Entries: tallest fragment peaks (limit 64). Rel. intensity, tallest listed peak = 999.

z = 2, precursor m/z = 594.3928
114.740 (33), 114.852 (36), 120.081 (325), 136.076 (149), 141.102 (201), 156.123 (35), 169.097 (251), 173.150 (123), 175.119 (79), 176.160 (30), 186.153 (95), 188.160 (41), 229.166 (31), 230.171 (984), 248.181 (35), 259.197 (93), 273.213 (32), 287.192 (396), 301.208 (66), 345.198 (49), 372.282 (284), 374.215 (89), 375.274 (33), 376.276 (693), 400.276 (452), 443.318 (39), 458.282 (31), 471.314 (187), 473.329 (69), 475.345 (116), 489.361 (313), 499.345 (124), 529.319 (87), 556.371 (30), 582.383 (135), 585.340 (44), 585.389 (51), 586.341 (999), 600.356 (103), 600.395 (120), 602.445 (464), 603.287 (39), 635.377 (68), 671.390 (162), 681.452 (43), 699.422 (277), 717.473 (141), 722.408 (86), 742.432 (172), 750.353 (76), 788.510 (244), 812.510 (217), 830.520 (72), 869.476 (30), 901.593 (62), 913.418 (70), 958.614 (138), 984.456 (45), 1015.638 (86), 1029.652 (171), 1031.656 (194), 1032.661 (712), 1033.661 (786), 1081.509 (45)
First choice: (+229.16)-GIADILK(+229.16) - 75% / (+229.16)-GLADLLK(+229.16) - 10% / (+229.16)-GLADILK(+229.16) - 10%
Leucine and isoleucine cannot be told apart here.
Observed mass: 1186.771 Da
Peak labels for the leading candidate:
114.740 33 unassigned
114.852 36 unassigned
120.081 325 unassigned
136.076 149 unassigned
141.102 201 unassigned
156.123 35 unassigned
169.097 251 unassigned
173.150 123 unassigned
175.119 79 unassigned
176.160 30 unassigned
186.153 95 unassigned
188.160 41 unassigned
229.166 31 unassigned
230.171 984 intact tag
248.181 35 unassigned
259.197 93 a1+
273.213 32 unassigned
287.192 396 b1+
301.208 66 unassigned
345.198 49 unassigned
372.282 284 a2+
374.215 89 unassigned
375.274 33 unassigned
376.276 693 y1+
400.276 452 b2+
443.318 39 a3+
458.282 31 unassigned
471.314 187 b3+
473.329 69 unassigned
475.345 116 unassigned
489.361 313 y2+
499.345 124 unassigned
529.319 87 unassigned
556.371 30 unassigned
582.383 135 unassigned
585.340 44 unassigned
585.389 51 prec-H2O++
586.341 999 b4+
600.356 103 unassigned
600.395 120 unassigned
602.445 464 y3+
603.287 39 unassigned
635.377 68 unassigned
671.390 162 unassigned
681.452 43 unassigned
699.422 277 b5+
717.473 141 y4+
722.408 86 unassigned
742.432 172 unassigned
750.353 76 unassigned
788.510 244 y5+
812.510 217 b6+
830.520 72 unassigned
869.476 30 unassigned
901.593 62 y6+
913.418 70 unassigned
958.614 138 unassigned
984.456 45 unassigned
1015.638 86 unassigned
1029.652 171 unassigned
1031.656 194 unassigned
1032.661 712 unassigned
1033.661 786 unassigned
1081.509 45 unassigned

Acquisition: Protease: trypsin. Precursors were fragmented using HCD; instrument: Q Exactive.